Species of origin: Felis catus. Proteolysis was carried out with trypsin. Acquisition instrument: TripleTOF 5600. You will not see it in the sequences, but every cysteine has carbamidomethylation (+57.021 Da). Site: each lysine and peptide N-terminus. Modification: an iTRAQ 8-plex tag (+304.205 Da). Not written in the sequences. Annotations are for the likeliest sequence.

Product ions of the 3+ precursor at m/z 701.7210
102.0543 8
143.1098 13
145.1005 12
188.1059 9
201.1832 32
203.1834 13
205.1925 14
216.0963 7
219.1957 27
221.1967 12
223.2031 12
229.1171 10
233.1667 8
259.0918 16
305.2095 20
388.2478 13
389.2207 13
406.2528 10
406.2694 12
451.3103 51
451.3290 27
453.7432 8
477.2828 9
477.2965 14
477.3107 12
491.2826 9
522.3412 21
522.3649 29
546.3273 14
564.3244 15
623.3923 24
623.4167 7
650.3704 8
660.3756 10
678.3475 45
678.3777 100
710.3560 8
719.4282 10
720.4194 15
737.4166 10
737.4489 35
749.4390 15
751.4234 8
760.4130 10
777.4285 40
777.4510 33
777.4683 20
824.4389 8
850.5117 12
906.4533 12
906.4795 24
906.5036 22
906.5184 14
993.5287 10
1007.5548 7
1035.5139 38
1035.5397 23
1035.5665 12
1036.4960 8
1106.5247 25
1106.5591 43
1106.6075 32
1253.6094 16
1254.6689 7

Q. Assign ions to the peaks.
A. y1 = 451.3103, y2 = 522.3649, y3 = 623.3923, y4 = 737.4489, b1 = 406.2528, b2 = 477.2965, b3 = 564.3244, b4 = 678.3777, b5 = 777.4510, b6 = 906.4795, b7 = 1035.5139, b8 = 1106.5591, b9 = 1253.6094, y4-H2O = 719.4282, y4-NH3 = 720.4194, b3-H2O = 546.3273, b5-NH3 = 760.4130, a4 = 650.3704, a5 = 749.4390, internal-NT = 216.0963, internal-VE = 229.1171, internal-EE = 259.0918, Imm-E = 102.0543, whole tag = 305.2095

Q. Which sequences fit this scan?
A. TASNVEEAFINTAK
Estimated probability: 99%
Not ruled out: none close

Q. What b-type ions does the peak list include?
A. b1, b2, b3, b4, b5, b6, b7, b8 and b9.

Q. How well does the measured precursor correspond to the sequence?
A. The m/z should be 701.7229 in theory, so the error is -2.7 ppm.

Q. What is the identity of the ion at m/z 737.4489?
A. The m/z 737.4489 peak is y4, meaning the last 4 residues (NTAK), charge 1+.